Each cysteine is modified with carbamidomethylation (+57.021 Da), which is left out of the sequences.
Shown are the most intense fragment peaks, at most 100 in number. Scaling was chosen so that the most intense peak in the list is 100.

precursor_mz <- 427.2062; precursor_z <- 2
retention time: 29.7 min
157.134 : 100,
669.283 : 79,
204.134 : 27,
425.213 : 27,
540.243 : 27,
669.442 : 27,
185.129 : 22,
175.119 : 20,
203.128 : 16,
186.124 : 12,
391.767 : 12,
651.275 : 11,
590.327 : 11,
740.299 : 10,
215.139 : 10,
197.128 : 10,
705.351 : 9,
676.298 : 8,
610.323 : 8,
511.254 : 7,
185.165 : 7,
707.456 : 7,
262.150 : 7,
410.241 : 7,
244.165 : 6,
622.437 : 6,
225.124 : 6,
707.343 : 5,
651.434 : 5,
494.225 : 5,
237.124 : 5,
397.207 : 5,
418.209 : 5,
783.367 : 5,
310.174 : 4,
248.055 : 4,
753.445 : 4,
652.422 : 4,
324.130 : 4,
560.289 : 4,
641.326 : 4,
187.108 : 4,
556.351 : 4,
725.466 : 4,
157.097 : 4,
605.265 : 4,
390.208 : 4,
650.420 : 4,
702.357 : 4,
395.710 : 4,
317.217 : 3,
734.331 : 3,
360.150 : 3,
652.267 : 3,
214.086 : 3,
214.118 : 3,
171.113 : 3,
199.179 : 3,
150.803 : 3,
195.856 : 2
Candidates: {"ALEDYSR": "almost certain, 99%"}
Mods: none
Chemical formula: C36H56N10O14
Monoisotopic mass: 852.3977 Da
Mass error: +0.1 ppm
Share of listed intensity explained: 48%
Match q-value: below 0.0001
Source protein: Isoprenyl transferase (uppS, O67291)
Location: 214-220
Neutral mass: 852.398 Da
Fragment assignments: 175.119: y(1) | 262.150: y(2) | 425.213: y(3) | 540.243: y(4) | 669.283: y(5) | 185.129: b(2) | 651.275: y(5)-18 | 652.267: y(5)-17 | 157.134: a(2) | 418.209: p-18^2

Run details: organism=Aquifex aeolicus. Sample details: strain: VF5; material: cells; medium: SME mineral medium with thiosulfate under H2/CO2; time: late exponential phase; extract: total protein extract (5% SDS), S-Trap digestion. Proteolytic enzyme: trypsin. Precursors were fragmented using HCD; instrument: Q Exactive.